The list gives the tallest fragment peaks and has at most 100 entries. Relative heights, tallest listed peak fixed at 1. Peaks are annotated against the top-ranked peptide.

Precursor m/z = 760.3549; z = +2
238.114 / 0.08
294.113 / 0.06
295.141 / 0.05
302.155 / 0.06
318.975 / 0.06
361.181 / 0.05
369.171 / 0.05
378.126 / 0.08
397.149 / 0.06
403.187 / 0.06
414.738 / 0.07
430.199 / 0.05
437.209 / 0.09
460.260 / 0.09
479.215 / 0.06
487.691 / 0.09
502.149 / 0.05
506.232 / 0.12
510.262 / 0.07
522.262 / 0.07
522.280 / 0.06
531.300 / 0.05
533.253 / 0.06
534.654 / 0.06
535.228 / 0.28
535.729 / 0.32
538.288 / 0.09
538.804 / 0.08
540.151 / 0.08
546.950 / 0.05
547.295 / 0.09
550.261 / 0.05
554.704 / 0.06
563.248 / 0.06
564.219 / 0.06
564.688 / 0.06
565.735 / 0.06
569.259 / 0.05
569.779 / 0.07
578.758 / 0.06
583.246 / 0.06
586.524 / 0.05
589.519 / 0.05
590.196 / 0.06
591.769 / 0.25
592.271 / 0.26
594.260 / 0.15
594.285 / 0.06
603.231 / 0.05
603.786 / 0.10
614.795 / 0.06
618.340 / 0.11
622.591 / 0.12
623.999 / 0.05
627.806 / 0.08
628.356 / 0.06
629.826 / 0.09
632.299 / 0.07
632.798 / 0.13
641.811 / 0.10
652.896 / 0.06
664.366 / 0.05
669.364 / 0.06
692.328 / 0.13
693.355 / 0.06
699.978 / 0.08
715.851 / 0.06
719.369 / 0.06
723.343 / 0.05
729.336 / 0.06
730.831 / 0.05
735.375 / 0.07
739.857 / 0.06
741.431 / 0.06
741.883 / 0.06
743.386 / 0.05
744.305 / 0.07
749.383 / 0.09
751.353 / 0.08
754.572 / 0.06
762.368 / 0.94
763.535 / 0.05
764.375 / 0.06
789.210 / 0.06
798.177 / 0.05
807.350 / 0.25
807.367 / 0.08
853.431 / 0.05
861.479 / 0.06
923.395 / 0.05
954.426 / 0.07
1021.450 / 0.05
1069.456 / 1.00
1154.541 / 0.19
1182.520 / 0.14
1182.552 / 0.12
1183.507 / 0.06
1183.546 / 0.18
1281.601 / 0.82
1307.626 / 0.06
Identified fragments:
- internal DFD, 378.126
- b4, 506.232
- b9++, 535.228
- b9++ isotope, 535.729
- b10++, 591.769
- b10++ isotope, 592.271
- b11-H2O++, 632.299
- b11-NH3++, 632.798
- b6, 692.328
- parent-H2O++, 751.353
- b7, 807.367
- b8, 954.426
- b9, 1069.456
- a10, 1154.541
- b10, 1182.552
- b10 isotope, 1183.546
- b11, 1281.601
What it could be:
1. GREYSVDFDIVYG - 0.99
Modified residues: none | Neutral mass: 1518.695 Da | Peptide ends: one end was not made by the enzyme

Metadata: Proteins were digested with trypsin. MS/MS on timsTOF Pro, fragmentation by CID.